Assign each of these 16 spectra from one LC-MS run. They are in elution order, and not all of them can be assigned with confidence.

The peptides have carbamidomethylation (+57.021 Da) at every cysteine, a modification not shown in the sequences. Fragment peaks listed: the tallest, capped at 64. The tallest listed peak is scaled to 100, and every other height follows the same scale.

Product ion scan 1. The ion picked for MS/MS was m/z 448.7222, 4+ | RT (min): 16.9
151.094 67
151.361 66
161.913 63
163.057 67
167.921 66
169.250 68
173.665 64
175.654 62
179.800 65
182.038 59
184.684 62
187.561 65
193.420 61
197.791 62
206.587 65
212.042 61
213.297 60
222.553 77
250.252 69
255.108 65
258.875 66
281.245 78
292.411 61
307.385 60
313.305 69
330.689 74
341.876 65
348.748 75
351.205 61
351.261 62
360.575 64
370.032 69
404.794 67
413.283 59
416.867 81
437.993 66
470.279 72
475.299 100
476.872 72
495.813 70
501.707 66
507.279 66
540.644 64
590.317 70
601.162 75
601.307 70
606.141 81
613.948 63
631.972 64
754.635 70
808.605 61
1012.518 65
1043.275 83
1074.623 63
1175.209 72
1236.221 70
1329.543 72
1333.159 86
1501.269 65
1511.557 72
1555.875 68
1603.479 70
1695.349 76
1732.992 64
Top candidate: no reliable match

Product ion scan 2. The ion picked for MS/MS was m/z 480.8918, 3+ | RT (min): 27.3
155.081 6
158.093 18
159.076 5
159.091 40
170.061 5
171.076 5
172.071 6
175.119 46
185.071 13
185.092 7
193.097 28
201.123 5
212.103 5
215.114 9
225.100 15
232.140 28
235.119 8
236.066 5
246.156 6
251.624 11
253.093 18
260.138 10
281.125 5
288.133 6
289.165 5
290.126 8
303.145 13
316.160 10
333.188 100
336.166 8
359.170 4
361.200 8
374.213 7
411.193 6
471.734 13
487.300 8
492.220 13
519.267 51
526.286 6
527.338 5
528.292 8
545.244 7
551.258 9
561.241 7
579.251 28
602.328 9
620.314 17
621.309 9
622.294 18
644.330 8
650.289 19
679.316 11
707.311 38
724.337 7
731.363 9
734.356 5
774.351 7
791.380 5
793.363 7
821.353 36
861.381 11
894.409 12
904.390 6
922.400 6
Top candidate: no confident match

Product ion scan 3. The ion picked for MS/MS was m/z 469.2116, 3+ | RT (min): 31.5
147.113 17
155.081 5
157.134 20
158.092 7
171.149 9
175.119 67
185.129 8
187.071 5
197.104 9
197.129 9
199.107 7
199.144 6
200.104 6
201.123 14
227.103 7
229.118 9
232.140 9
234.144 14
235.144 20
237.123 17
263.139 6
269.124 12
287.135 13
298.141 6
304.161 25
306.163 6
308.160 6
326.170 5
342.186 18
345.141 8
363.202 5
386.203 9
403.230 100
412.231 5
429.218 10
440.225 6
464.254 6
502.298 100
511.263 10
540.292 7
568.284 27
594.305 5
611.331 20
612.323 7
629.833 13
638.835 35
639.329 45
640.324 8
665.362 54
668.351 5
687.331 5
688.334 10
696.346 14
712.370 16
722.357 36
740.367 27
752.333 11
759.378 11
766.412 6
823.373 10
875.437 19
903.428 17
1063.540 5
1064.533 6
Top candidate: none found

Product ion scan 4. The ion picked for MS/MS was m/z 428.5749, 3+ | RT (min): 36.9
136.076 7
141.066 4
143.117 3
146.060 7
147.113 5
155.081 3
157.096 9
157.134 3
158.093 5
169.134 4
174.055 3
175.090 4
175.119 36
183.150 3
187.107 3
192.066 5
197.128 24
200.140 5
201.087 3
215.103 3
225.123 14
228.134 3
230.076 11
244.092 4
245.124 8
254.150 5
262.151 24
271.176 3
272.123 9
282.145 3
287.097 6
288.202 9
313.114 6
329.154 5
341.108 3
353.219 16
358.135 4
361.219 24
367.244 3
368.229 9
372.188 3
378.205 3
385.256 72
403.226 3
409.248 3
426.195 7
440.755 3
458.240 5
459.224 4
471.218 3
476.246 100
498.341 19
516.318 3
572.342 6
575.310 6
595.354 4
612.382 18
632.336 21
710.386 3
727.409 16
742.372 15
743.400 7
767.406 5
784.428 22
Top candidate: no confident match

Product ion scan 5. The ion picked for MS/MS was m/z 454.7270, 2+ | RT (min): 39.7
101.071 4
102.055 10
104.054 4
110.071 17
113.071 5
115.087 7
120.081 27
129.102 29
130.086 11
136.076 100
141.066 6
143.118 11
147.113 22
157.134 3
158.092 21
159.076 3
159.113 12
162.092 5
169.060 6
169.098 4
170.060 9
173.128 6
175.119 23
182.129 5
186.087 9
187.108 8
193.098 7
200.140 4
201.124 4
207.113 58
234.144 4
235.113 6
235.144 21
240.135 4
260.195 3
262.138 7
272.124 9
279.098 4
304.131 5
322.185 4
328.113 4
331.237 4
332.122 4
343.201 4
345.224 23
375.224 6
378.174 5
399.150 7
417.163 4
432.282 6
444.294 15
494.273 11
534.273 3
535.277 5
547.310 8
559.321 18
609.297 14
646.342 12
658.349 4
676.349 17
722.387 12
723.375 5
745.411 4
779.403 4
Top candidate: EGYDVGIR
Certainty: confident, 98%
Peaks accounted for:
101.071 4 none
102.055 10 a1
104.054 4 none
110.071 17 none
113.071 5 none
115.087 7 none
120.081 27 none
129.102 29 none
130.086 11 none
136.076 100 Y immonium
141.066 6 none
143.118 11 none
147.113 22 none
157.134 3 none
158.092 21 y1-NH3
159.076 3 a2
159.113 12 none
162.092 5 none
169.060 6 b2-H2O
169.098 4 none
170.060 9 none
173.128 6 none
175.119 23 y1
182.129 5 none
186.087 9 none
187.108 8 none
193.098 7 none
200.140 4 none
201.124 4 none
207.113 58 none
234.144 4 none
235.113 6 none
235.144 21 none
240.135 4 none
260.195 3 none
262.138 7 none
272.124 9 DVG internal
279.098 4 none
304.131 5 none
322.185 4 none
328.113 4 none
331.237 4 none
332.122 4 b3-H2O
343.201 4 none
345.224 23 y3
375.224 6 none
378.174 5 none
399.150 7 none
417.163 4 none
432.282 6 none
444.294 15 y4
494.273 11 none
534.273 3 none
535.277 5 none
547.310 8 none
559.321 18 y5
609.297 14 none
646.342 12 none
658.349 4 none
676.349 17 none
722.387 12 y6
723.375 5 none
745.411 4 none
779.403 4 y7

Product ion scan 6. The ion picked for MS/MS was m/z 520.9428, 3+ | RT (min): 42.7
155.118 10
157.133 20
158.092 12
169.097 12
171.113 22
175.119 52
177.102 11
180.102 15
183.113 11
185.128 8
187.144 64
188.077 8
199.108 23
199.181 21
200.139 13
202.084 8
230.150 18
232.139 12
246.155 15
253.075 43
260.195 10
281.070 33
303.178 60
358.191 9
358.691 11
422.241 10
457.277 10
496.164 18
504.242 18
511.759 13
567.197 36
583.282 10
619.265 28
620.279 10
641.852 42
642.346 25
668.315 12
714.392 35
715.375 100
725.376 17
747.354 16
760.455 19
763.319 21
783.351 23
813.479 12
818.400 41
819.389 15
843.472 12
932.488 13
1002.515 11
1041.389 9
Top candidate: KALMDAIAKDEEAR
Certainty: probable, 90%
Peaks accounted for:
155.118 10 none
157.133 20 none
158.092 12 y1-NH3
169.097 12 none
171.113 22 none
175.119 52 y1
177.102 11 none
180.102 15 none
183.113 11 b2-NH3
185.128 8 none
187.144 64 none
188.077 8 none
199.108 23 none
199.181 21 none
200.139 13 b2
202.084 8 none
230.150 18 none
232.139 12 none
246.155 15 y2
253.075 43 none
260.195 10 none
281.070 33 none
303.178 60 none
358.191 9 none
358.691 11 none
422.241 10 none
457.277 10 none
496.164 18 none
504.242 18 y4
511.759 13 none
567.197 36 none
583.282 10 none
619.265 28 y5
620.279 10 none
641.852 42 none
642.346 25 none
668.315 12 none
714.392 35 none
715.375 100 none
725.376 17 none
747.354 16 y6
760.455 19 none
763.319 21 none
783.351 23 none
813.479 12 none
818.400 41 y7
819.389 15 none
843.472 12 none
932.488 13 none
1002.515 11 y9
1041.389 9 none

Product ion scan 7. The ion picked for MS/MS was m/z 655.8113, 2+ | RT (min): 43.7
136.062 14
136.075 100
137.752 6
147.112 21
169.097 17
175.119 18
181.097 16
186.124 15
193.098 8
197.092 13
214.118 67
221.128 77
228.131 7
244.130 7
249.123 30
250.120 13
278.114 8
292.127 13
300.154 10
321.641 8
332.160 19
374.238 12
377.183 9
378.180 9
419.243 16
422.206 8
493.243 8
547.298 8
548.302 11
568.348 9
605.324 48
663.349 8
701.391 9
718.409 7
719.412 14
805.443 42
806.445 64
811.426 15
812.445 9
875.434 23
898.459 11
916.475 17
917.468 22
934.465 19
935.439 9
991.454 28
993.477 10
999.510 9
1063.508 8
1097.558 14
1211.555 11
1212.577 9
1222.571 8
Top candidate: VGYGGTNDQPFR
Certainty: likely, 80%
Other possibilities: something unlisted - unlikely, 20%
Peaks accounted for:
136.062 14 none
136.075 100 Y immonium
137.752 6 none
147.112 21 none
169.097 17 none
175.119 18 y1
181.097 16 none
186.124 15 none
193.098 8 none
197.092 13 none
214.118 67 none
221.128 77 none
228.131 7 none
244.130 7 none
249.123 30 none
250.120 13 none
278.114 8 none
292.127 13 none
300.154 10 none
321.641 8 none
332.160 19 none
374.238 12 none
377.183 9 b4
378.180 9 none
419.243 16 y3
422.206 8 none
493.243 8 none
547.298 8 y4
548.302 11 none
568.348 9 none
605.324 48 none
663.349 8 none
701.391 9 none
718.409 7 none
719.412 14 none
805.443 42 none
806.445 64 none
811.426 15 none
812.445 9 none
875.434 23 none
898.459 11 none
916.475 17 none
917.468 22 none
934.465 19 none
935.439 9 none
991.454 28 y9
993.477 10 none
999.510 9 none
1063.508 8 none
1097.558 14 none
1211.555 11 y11
1212.577 9 none
1222.571 8 none

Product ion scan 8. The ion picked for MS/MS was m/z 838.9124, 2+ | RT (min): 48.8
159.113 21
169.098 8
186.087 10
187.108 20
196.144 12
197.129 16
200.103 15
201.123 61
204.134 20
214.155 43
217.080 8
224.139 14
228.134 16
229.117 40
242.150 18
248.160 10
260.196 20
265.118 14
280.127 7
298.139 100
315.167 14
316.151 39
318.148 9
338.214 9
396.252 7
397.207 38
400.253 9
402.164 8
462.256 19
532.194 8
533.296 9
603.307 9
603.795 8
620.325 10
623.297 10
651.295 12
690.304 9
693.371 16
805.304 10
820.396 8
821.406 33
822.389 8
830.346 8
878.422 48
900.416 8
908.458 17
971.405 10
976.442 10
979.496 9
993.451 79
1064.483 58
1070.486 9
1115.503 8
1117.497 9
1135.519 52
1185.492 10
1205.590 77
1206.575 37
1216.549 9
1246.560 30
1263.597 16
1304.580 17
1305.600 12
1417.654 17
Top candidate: DLSVQAANGSNSASDLK
Certainty: probable, 85%
Other possibilities: something unlisted - unlikely, 15%
Peaks accounted for:
159.113 21 none
169.098 8 none
186.087 10 none
187.108 20 none
196.144 12 none
197.129 16 none
200.103 15 none
201.123 61 a2
204.134 20 none
214.155 43 none
217.080 8 none
224.139 14 none
228.134 16 none
229.117 40 b2
242.150 18 none
248.160 10 none
260.196 20 y2
265.118 14 none
280.127 7 none
298.139 100 b3-H2O
315.167 14 SVQ internal
316.151 39 b3
318.148 9 none
338.214 9 none
396.252 7 none
397.207 38 b4-H2O
400.253 9 none
402.164 8 none
462.256 19 y4
532.194 8 none
533.296 9 y5
603.307 9 y6-NH3
603.795 8 none
620.325 10 y6
623.297 10 y13-NH3(2+)
651.295 12 none
690.304 9 none
693.371 16 none
805.304 10 none
820.396 8 none
821.406 33 y8
822.389 8 none
830.346 8 none
878.422 48 y9
900.416 8 none
908.458 17 none
971.405 10 none
976.442 10 none
979.496 9 none
993.451 79 none
1064.483 58 none
1070.486 9 none
1115.503 8 none
1117.497 9 y12-NH3
1135.519 52 none
1185.492 10 none
1205.590 77 none
1206.575 37 none
1216.549 9 none
1246.560 30 none
1263.597 16 none
1304.580 17 none
1305.600 12 none
1417.654 17 none

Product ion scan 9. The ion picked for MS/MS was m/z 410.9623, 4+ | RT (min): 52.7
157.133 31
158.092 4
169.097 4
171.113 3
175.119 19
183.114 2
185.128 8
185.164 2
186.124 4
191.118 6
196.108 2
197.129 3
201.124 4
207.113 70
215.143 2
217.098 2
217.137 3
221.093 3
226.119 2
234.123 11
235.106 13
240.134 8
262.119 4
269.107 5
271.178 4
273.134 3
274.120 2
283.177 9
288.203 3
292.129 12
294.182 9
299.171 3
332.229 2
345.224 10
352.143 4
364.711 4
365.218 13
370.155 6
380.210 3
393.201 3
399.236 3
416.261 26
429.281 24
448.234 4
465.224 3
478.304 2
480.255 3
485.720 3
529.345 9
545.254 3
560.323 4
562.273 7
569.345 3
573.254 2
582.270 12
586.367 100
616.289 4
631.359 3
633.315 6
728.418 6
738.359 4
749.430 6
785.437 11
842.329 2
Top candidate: unknown
Several fragments fit a peptide of similar m/z: AYGLAGLR [z=2] - 175.119 [y1], 235.106 [b2], 288.203 [y2], 292.129 [b3], 345.224 [y3], 416.261 [y4], 529.345 [y5], 586.367 [y6], 749.430 [y7]

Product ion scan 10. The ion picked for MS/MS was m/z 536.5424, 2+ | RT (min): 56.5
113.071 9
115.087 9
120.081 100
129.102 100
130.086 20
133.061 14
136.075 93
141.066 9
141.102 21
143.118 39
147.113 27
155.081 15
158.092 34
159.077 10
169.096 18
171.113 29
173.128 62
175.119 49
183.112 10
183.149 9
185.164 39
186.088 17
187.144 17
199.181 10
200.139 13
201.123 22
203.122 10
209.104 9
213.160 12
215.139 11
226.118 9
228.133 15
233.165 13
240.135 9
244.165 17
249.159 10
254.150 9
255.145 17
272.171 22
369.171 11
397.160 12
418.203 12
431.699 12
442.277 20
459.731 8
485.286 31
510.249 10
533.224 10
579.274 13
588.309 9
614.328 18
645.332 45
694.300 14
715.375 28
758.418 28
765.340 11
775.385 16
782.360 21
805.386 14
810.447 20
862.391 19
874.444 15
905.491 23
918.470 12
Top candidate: no peptide assigned

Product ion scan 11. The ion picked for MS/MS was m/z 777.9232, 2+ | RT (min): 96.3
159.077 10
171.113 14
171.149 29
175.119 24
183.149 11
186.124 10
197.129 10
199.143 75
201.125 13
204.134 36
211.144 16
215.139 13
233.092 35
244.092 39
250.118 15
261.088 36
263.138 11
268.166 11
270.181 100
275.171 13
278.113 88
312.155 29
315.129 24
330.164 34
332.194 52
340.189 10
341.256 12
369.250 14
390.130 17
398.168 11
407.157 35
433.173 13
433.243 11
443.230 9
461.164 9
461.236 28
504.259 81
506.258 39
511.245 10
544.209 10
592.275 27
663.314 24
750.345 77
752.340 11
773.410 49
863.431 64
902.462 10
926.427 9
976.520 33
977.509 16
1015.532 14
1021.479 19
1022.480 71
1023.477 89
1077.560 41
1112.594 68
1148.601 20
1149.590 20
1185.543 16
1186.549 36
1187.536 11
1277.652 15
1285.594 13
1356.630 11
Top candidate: LTDLPLEPIETASR
Certainty: probable, 90%
Peaks accounted for:
159.077 10 none
171.113 14 none
171.149 29 none
175.119 24 y1
183.149 11 none
186.124 10 none
197.129 10 b2-H2O
199.143 75 none
201.125 13 none
204.134 36 none
211.144 16 none
215.139 13 b2
233.092 35 none
244.092 39 none
250.118 15 none
261.088 36 none
263.138 11 none
268.166 11 none
270.181 100 none
275.171 13 none
278.113 88 none
312.155 29 b3-H2O
315.129 24 none
330.164 34 b3
332.194 52 none
340.189 10 none
341.256 12 none
369.250 14 none
390.130 17 none
398.168 11 none
407.157 35 none
433.173 13 none
433.243 11 none
443.230 9 none
461.164 9 none
461.236 28 none
504.259 81 none
506.258 39 none
511.245 10 none
544.209 10 none
592.275 27 none
663.314 24 none
750.345 77 none
752.340 11 none
773.410 49 y7
863.431 64 none
902.462 10 y8
926.427 9 none
976.520 33 none
977.509 16 none
1015.532 14 y9
1021.479 19 none
1022.480 71 none
1023.477 89 none
1077.560 41 none
1112.594 68 y10
1148.601 20 none
1149.590 20 none
1185.543 16 none
1186.549 36 none
1187.536 11 none
1277.652 15 none
1285.594 13 none
1356.630 11 none
Further peaks fit a co-eluting peptide: VVAVYPGTFDPMTR [z=2] - 199.143 [b2], 270.181 [b3], 369.250 [b4], 504.259 [y4], 1021.479 [y9]

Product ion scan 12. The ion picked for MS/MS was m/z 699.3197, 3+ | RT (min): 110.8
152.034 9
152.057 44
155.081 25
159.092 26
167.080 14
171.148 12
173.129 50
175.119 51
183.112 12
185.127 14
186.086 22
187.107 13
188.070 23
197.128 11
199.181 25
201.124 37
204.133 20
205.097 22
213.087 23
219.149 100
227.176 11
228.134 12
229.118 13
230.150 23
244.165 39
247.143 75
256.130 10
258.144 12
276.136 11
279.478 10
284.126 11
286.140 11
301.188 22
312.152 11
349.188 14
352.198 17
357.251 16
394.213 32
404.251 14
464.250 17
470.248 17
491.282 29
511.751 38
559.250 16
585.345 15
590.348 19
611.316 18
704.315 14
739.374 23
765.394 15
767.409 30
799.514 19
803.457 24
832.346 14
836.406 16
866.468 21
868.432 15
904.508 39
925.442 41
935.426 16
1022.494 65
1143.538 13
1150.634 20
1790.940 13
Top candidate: ACGVEWEELPGEGAFYGPK
Certainty: probable, 90%
Peaks accounted for:
152.034 9 none
152.057 44 none
155.081 25 none
159.092 26 W immonium
167.080 14 none
171.148 12 none
173.129 50 none
175.119 51 none
183.112 12 none
185.127 14 none
186.086 22 none
187.107 13 none
188.070 23 none
197.128 11 none
199.181 25 none
201.124 37 none
204.133 20 none
205.097 22 none
213.087 23 none
219.149 100 none
227.176 11 none
228.134 12 none
229.118 13 none
230.150 23 none
244.165 39 y2
247.143 75 none
256.130 10 none
258.144 12 none
276.136 11 GAF internal
279.478 10 none
284.126 11 PGE internal
286.140 11 GVE internal
301.188 22 y3
312.152 11 none
349.188 14 none
352.198 17 none
357.251 16 none
394.213 32 none
404.251 14 none
464.250 17 y4
470.248 17 none
491.282 29 none
511.751 38 y10(2+)
559.250 16 PGEGAF internal
585.345 15 none
590.348 19 none
611.316 18 y5
704.315 14 none
739.374 23 y7
765.394 15 none
767.409 30 none
799.514 19 none
803.457 24 none
832.346 14 none
836.406 16 none
866.468 21 none
868.432 15 y8
904.508 39 none
925.442 41 y9
935.426 16 none
1022.494 65 y10
1143.538 13 none
1150.634 20 none
1790.940 13 none
Further peaks fit a co-eluting peptide: FVFVTGGVVSSLGK [z=2] - 204.133 [y2], 247.143 [b2], 394.213 [b3], 404.251 [y4], 491.282 [y5], 590.348 [y6], 803.457 [y9], 904.508 [y10]

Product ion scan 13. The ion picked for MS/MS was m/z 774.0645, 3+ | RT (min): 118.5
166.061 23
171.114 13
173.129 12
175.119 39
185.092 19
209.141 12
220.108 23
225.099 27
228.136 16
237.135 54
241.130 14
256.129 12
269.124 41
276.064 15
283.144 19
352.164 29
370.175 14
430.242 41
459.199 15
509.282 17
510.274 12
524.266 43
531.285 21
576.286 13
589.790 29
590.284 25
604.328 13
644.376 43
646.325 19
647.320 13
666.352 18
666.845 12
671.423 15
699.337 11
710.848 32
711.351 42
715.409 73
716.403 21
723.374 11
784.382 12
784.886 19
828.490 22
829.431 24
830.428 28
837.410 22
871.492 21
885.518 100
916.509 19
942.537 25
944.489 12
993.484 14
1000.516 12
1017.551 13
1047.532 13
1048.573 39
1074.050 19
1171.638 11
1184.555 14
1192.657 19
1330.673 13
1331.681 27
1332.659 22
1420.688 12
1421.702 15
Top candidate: SPAANPDIAYQYLAQIAEEKK
Certainty: likely, 75%
Other possibilities: something unlisted - unlikely, 25%
Peaks accounted for:
166.061 23 none
171.114 13 none
173.129 12 none
175.119 39 none
185.092 19 b2
209.141 12 none
220.108 23 none
225.099 27 none
228.136 16 a3
237.135 54 none
241.130 14 none
256.129 12 b3
269.124 41 none
276.064 15 none
283.144 19 none
352.164 29 none
370.175 14 none
430.242 41 none
459.199 15 none
509.282 17 none
510.274 12 none
524.266 43 none
531.285 21 none
576.286 13 none
589.790 29 none
590.284 25 none
604.328 13 y5
644.376 43 none
646.325 19 none
647.320 13 none
666.352 18 none
666.845 12 none
671.423 15 none
699.337 11 none
710.848 32 none
711.351 42 none
715.409 73 none
716.403 21 none
723.374 11 none
784.382 12 none
784.886 19 none
828.490 22 none
829.431 24 none
830.428 28 none
837.410 22 b9
871.492 21 none
885.518 100 none
916.509 19 y8
942.537 25 none
944.489 12 none
993.484 14 none
1000.516 12 none
1017.551 13 none
1047.532 13 none
1048.573 39 none
1074.050 19 none
1171.638 11 none
1184.555 14 none
1192.657 19 y10
1330.673 13 none
1331.681 27 none
1332.659 22 none
1420.688 12 none
1421.702 15 none
Further peaks fit a co-eluting peptide: SHYAVTGLYFYDNQVCDIAAEIKPSAR [z=4] - 175.119 [y1], 225.099 [b2], 430.242 [y4], 459.199 [b4], 671.423 [y6], 942.537 [y9], 1330.673 [y12]

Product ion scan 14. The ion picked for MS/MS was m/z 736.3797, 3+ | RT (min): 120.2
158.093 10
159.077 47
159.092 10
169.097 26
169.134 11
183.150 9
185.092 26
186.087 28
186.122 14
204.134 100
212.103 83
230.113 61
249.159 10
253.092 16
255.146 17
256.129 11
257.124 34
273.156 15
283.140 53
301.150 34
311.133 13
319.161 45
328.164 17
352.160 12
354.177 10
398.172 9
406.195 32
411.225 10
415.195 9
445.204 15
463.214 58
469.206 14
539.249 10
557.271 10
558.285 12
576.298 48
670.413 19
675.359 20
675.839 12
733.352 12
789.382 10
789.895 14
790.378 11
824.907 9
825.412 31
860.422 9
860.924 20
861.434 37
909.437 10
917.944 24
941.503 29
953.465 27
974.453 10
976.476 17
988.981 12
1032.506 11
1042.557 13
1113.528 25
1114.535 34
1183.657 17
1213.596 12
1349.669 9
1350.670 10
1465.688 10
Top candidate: IYEVTTFDPVTPEQVEALR
Certainty: possible, 60%
Other possibilities: something unlisted - possible, 40%
Peaks accounted for:
158.093 10 y1-NH3
159.077 47 none
159.092 10 none
169.097 26 none
169.134 11 none
183.150 9 none
185.092 26 none
186.087 28 none
186.122 14 none
204.134 100 none
212.103 83 none
230.113 61 none
249.159 10 a2
253.092 16 none
255.146 17 none
256.129 11 none
257.124 34 none
273.156 15 none
283.140 53 none
301.150 34 none
311.133 13 none
319.161 45 none
328.164 17 none
352.160 12 none
354.177 10 none
398.172 9 none
406.195 32 b3
411.225 10 none
415.195 9 none
445.204 15 none
463.214 58 none
469.206 14 none
539.249 10 none
557.271 10 none
558.285 12 none
576.298 48 none
670.413 19 none
675.359 20 none
675.839 12 none
733.352 12 none
789.382 10 none
789.895 14 none
790.378 11 none
824.907 9 none
825.412 31 none
860.422 9 none
860.924 20 none
861.434 37 none
909.437 10 none
917.944 24 none
941.503 29 y8
953.465 27 none
974.453 10 none
976.476 17 none
988.981 12 none
1032.506 11 none
1042.557 13 y9
1113.528 25 none
1114.535 34 none
1183.657 17 none
1213.596 12 none
1349.669 9 none
1350.670 10 none
1465.688 10 none

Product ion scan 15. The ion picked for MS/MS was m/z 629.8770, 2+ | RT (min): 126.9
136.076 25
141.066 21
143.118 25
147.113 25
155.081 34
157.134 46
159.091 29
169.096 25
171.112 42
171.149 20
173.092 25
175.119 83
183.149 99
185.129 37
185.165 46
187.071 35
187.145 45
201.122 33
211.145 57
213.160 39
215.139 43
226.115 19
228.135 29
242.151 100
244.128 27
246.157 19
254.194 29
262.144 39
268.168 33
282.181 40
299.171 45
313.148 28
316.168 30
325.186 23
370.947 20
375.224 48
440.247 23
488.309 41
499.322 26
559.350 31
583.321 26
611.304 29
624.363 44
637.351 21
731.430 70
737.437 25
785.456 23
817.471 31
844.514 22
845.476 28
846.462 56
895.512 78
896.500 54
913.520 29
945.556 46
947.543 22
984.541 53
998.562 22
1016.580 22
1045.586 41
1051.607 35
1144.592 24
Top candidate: no confident match

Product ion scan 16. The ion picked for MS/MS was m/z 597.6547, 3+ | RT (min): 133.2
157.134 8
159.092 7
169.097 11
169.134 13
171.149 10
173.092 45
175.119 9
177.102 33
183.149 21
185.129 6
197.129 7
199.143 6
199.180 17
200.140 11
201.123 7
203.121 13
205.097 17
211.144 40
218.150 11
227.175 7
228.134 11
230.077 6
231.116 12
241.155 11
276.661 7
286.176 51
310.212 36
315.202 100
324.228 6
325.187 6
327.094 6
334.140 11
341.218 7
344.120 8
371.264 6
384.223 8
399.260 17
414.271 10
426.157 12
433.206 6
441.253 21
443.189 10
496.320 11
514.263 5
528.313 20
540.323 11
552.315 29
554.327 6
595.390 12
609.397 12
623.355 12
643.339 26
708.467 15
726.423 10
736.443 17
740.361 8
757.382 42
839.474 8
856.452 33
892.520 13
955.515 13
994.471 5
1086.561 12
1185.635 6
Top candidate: unassigned

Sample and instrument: Organism(s): Cupriavidus metallidurans CH34. Sample details: medium: Tris-buffered mineral salt medium with sodium gluconate. Enzymatic digestion was performed using trypsin. Instrument and fragmentation method: Orbitrap Exploris 480, HCD.